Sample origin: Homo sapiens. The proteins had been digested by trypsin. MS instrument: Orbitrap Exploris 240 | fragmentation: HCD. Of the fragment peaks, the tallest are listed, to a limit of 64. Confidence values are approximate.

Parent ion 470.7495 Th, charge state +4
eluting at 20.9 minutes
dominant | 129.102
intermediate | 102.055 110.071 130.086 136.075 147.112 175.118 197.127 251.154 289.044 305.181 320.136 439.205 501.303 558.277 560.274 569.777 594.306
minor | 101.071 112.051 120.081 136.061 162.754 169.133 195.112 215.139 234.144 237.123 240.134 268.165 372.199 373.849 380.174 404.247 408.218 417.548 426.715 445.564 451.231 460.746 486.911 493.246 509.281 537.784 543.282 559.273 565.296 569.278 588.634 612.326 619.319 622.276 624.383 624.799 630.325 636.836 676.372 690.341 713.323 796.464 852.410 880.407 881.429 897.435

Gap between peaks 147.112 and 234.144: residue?
They sit 87.032 apart, and that matches serine (S) (residue mass 87.032).

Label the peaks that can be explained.
imm(E) at 102.055 | y1-H2O at 129.102 | y1-NH3 at 130.086 | imm(Y) at 136.075 | y1 at 147.112 | y2 at 234.144 | y5++ at 251.154 | internal PVA at 268.165 | y3 at 305.181 | y4 at 404.247 | b10+++ at 417.548 | y5 at 501.303 | b4 at 543.282 | b9-H2O++ at 560.274 | b9++ at 569.278 | y6-H2O at 612.326 | b5 at 630.325 | b11++ at 690.341 | b7 at 880.407

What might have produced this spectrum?
RKEESSYKEIEPVASK (prob. 99%)